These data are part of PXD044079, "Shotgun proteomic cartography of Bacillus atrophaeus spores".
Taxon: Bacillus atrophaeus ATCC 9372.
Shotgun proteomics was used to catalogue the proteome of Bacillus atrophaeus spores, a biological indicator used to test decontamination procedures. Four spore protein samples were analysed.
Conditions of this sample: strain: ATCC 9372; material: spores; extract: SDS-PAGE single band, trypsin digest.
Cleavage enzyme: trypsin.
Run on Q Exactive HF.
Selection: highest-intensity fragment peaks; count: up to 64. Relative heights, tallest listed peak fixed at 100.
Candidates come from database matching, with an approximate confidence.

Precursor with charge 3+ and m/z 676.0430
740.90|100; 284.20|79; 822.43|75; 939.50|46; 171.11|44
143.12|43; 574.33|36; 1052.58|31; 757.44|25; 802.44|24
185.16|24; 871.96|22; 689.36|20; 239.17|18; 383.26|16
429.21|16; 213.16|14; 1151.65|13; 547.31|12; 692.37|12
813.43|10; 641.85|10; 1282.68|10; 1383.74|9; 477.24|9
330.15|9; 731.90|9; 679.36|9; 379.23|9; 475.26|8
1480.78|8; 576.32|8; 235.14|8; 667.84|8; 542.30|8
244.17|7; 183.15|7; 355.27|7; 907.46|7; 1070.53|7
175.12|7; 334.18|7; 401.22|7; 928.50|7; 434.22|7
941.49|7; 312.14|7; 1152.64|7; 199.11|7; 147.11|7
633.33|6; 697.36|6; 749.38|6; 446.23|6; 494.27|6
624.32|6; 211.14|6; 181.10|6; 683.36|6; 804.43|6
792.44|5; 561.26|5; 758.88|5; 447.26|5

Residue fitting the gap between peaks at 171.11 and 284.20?
gap=113.09; residue=leucine or isoleucine (L/I); residue mass=113.08

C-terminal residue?
Lysine, written K.

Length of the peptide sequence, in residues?
Residues: 18.

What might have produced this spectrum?
GLLVYPTMVLHLDVGRDK - 99%

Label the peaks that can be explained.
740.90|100 [y(13)++]; 284.20|79 [b(3)]; 822.43|75 [y(14)++]; 939.50|46 [y(8)]; 171.11|44 [b(2)]
143.12|43 [a(2)]; 574.33|36 [y(5)]; 1052.58|31 [y(9)]; 757.44|25 [?]; 802.44|24 [y(7)]
185.16|24 [int. LV-CO]; 871.96|22 [y(15)++]; 689.36|20 [y(6)]; 239.17|18 [?]; 383.26|16 [b(4)]
429.21|16 [int. PTMV]; 213.16|14 [int. LV]; 1151.65|13 [y(10)]; 547.31|12 [?]; 692.37|12 [y(12)++]
813.43|10 [y(14)-H2O++]; 641.85|10 [y(11)++]; 1282.68|10 [y(11)]; 1383.74|9 [y(12)]; 477.24|9 [?]
330.15|9 [int. PTM]; 731.90|9 [y(13)-H2O++]; 679.36|9 [int. PTMVLH]; 379.23|9 [?]; 475.26|8 [y(4)]
1480.78|8 [y(13)]; 576.32|8 [?]; 235.14|8 [?]; 667.84|8 [?]; 542.30|8 [int. PTMVL]
244.17|7 [?]; 183.15|7 [?]; 355.27|7 [a(4)]; 907.46|7 [?]; 1070.53|7 [?]
175.12|7 [?]; 334.18|7 [?]; 401.22|7 [?]; 928.50|7 [y(16)++]; 434.22|7 [?]
941.49|7 [?]; 312.14|7 [int. PTM-H2O]; 1152.64|7 [?]; 199.11|7 [int. PT]; 147.11|7 [y(1)]
633.33|6 [?]; 697.36|6 [?]; 749.38|6 [?]; 446.23|6 [?]; 494.27|6 [?]
624.32|6 [?]; 211.14|6 [?]; 181.10|6 [int. PT-H2O]; 683.36|6 [y(12)-H2O++]; 804.43|6 [?]
792.44|5 [?]; 561.26|5 [?]; 758.88|5 [?]; 447.26|5 [?]

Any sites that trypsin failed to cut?
1 left uncut: after R16.

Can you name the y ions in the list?
y1, y4, y5, y6, y7, y8, y9, y10, y11, y12, y13, y14, y15 and y16.

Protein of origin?
Lon protease (lon, A0ABM5LZH6), residues 16 to 33.

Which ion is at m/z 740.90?
The peak at m/z 740.90 comes from y(13)++, that is, the last 13 residues (PTMVLHLDVGRDK), charge 2+.